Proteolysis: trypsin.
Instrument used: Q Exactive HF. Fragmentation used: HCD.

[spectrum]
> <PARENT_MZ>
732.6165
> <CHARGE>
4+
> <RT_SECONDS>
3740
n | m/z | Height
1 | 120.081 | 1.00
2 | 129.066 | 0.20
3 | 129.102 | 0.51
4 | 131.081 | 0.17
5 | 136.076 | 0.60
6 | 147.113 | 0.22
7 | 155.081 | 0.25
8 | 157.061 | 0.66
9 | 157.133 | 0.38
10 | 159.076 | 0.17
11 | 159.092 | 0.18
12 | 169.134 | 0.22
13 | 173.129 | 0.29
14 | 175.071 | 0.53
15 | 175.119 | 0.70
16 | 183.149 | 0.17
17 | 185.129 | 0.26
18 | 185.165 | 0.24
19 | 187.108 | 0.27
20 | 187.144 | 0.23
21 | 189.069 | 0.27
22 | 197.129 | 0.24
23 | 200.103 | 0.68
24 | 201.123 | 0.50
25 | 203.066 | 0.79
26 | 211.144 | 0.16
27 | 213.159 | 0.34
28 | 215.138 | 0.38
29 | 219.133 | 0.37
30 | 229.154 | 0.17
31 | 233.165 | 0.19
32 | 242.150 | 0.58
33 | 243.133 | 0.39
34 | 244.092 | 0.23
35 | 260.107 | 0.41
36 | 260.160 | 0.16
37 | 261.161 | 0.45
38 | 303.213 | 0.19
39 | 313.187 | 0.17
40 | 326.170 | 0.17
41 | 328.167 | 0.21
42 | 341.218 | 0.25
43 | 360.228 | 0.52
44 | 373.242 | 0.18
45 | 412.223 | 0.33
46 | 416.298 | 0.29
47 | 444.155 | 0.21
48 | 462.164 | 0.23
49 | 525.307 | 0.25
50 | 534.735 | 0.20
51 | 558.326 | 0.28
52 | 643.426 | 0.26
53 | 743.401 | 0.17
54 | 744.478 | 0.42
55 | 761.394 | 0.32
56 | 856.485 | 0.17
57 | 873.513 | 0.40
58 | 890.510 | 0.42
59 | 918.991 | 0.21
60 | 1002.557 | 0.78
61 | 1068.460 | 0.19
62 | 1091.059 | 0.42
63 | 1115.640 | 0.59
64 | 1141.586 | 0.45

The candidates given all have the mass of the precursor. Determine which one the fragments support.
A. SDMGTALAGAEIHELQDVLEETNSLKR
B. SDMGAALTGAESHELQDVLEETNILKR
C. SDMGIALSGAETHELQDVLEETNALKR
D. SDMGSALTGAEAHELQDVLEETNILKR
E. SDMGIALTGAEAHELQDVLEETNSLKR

B
Totals of matched b and y ions: 6 for A, 15 for B, 4 for C, 11 for D and 5 for E.

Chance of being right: 99%
Fragment annotation: b2 = 203.066, y8 = 1002.557, y1 = 175.119, internal-GAA = 200.103, y9 = 1115.640, a2 = 175.071, y20²⁺ = 1141.586, y19²⁺ = 1091.059, y6 = 744.478, internal-MGA = 260.107, y7 = 873.513, y20³⁺ = 761.394, y3 = 416.298, y9²⁺ = 558.326, y5 = 643.426, internal-NIL = 341.218, b5 = 462.164, b5-H2O = 444.155, y15²⁺ = 918.991, y2 = 303.213, y7-NH3 = 856.485, internal-GAAL = 313.187